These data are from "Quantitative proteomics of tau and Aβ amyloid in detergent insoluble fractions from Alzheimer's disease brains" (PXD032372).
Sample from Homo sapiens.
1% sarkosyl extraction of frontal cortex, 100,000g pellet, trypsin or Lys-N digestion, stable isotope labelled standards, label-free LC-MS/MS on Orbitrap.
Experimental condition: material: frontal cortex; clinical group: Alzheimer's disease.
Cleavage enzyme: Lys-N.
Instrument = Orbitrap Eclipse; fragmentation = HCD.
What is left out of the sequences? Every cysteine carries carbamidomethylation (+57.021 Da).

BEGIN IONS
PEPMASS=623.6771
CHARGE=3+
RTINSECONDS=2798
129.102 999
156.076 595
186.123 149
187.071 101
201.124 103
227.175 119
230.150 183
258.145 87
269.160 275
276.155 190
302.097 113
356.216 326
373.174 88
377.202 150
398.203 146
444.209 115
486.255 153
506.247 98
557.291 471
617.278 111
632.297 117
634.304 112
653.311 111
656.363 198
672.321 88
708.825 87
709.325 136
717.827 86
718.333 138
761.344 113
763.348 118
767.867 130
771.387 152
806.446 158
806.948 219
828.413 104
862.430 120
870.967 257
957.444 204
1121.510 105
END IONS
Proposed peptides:
  KELVRQLQLEAEEQR (0.90)
Mods: none; Share of listed intensity explained: 15%; Cleavages seen: 4 of 14; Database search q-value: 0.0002; Protein match: Leucine-rich repeat-containing protein 47 (LRRC47, Q8N1G4); Position in protein: 410-424; Species: Homo sapiens; Residues whose order the peaks leave open: L3-L9, A11-R15
Fragment ions: 230.150 = a2; 258.145 = b2; 632.297 = y5; 761.344 = y6; 806.446 = y13²⁺; 806.948 = y13²⁺ M+1; 870.967 = y14²⁺